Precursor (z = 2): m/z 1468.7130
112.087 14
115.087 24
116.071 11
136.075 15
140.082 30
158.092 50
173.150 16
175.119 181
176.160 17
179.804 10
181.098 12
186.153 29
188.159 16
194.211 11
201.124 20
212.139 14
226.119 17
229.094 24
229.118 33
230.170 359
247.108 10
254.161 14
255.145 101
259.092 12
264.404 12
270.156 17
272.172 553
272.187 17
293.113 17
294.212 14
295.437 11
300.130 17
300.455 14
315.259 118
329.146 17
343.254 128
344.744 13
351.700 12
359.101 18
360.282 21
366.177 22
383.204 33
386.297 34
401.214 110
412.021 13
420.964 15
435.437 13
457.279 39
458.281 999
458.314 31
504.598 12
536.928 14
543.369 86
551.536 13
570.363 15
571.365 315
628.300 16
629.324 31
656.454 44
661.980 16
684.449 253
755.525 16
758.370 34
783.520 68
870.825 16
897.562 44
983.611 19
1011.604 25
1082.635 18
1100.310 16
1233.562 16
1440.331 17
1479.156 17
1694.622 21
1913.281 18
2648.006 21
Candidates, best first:
- (+229.16)-IDILVNNAAEQYECGSVEEIDEPR at M+1 - 95%
Formula: C122[13C]4H200N31[15N]O46S; Bond coverage: 13 of 23; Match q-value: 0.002
Marked peaks: b2 at 458.281, y2 at 272.172, intact tag at 230.170, b3 at 571.365, b4 at 684.449, y1 at 175.119, b1 at 343.254, a1 at 315.259, y3 at 401.214, y2-NH3 at 255.145, a3 at 543.369, b5 at 783.520, y1-NH3 at 158.092, a4 at 656.454, b6 at 897.562, y6 at 758.370, y3-H2O at 383.204, internal DI at 229.118, y5 at 629.324, b7 at 1011.604, internal NN at 229.094, internal DI-CO at 201.124, a7 at 983.611, b8 at 1082.635, internal NNA at 300.130, internal YE at 293.113, internal AEQ at 329.146, a5 at 755.525, imm Y at 136.075, y2-H2O at 254.161, imm R-NH3 at 112.087, internal EE at 259.092

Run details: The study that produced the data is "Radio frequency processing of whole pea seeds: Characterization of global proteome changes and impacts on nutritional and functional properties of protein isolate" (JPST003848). Sample species: Lathyrus oleraceus subsp. oleraceus. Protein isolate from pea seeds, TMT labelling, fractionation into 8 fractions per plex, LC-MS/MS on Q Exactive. Sample conditions: material: seed protein isolate. Digest: trypsin. These are HCD spectra acquired on Q Exactive.